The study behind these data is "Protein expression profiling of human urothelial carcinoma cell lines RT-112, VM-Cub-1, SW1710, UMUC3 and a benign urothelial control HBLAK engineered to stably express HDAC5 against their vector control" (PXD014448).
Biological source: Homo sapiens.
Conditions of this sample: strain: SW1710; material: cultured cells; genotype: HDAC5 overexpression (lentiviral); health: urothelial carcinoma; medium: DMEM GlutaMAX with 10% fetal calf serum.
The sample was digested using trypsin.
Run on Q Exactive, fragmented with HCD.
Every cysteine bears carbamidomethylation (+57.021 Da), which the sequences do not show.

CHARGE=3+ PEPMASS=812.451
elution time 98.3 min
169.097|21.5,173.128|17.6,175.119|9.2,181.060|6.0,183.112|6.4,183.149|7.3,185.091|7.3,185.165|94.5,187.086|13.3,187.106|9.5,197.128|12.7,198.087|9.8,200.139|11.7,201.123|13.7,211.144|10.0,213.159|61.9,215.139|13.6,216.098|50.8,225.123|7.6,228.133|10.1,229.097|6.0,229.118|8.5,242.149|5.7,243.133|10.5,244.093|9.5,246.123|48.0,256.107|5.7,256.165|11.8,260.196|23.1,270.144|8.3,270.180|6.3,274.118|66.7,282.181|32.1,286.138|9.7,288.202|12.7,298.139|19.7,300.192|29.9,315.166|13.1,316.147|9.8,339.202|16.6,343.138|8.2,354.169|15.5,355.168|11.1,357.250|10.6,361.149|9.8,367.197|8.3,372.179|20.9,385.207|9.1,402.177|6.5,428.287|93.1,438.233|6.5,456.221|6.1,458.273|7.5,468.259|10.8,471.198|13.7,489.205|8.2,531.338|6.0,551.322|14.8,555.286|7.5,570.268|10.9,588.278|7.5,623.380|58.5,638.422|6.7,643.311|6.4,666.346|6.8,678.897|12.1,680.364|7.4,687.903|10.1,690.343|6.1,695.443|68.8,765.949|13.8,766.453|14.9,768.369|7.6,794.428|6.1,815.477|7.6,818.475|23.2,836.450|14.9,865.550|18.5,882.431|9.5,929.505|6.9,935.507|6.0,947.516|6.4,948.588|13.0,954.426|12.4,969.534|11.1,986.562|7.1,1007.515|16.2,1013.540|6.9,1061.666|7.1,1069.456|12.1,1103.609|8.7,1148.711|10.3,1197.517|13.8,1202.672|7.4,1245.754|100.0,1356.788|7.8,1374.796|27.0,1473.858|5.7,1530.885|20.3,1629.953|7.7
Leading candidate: no reliable match
Neutral mass: 2434.331 Da